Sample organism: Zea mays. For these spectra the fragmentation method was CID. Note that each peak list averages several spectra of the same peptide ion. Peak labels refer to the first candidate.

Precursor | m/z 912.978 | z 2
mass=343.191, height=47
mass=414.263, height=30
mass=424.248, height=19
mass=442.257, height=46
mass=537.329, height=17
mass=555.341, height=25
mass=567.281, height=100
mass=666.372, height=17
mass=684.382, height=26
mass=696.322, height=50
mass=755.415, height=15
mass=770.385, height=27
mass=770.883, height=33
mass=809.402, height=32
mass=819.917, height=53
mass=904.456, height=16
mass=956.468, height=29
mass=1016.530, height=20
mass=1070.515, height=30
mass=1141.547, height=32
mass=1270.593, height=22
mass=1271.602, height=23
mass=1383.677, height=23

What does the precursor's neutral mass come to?
1823.941 Da, i.e. (m/z − 1.00728) × 2.

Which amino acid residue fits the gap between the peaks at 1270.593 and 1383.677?
Between the peaks lies a gap of 113.084, matching leucine or isoleucine (L/I), for which the residue mass is 113.084.

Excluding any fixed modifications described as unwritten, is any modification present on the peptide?
None to report.

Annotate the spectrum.
y5+ = 567.281, y6+ = 696.322, y7+ = 809.402, y8+ = 956.468, y9+ = 1070.515, y10+ = 1141.547, y11+ = 1270.593, y12+ = 1383.677, y14++ = 770.385, y15++ = 819.917, b4+ = 343.191, b5+ = 442.257, b6+ = 555.341, b7+ = 684.382, b8+ = 755.415, b10+ = 1016.530, b5-H2O+ = 424.248, b6-H2O+ = 537.329, b7-H2O+ = 666.372, a5+ = 414.263, precursor-NH3++ = 904.456, y14++ 13C = 770.883, y11+ 13C = 1271.602

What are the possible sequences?
SVVGVLEANFIEPAHDK (confident, 99%)

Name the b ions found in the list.
b4, b5, b6, b7, b8 and b10.